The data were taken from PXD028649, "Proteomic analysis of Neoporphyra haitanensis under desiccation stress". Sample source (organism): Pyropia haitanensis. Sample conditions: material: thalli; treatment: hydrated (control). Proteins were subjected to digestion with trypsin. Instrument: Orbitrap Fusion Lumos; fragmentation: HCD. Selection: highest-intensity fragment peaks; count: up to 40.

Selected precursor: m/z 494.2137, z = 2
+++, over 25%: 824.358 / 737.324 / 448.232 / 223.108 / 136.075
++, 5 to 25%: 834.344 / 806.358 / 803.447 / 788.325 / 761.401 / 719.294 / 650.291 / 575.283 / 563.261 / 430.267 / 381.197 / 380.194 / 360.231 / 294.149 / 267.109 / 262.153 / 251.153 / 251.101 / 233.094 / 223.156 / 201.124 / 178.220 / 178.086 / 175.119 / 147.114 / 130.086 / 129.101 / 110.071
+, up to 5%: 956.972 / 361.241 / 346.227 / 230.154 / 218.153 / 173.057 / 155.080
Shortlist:
1) YSSSDWSR (99%)
Mods: none
Chemical formula: C42H58N12O16
Theoretical neutral mass: 986.4094 Da
Precursor error: +3.5 ppm
Share of listed intensity explained: 60%
Bond coverage: 7 of 7
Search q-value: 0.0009
Residues the ladder does not order: none
Peak annotations: 175.119 [y1], 262.153 [y2], 448.232 [y3], 563.261 [y4], 650.291 [y5], 737.324 [y6], 824.358 [y7], 251.101 [b2], 806.358 [y7-H2O], 233.094 [b2-H2O], 223.108 [a2], 136.075 [imm(Y)]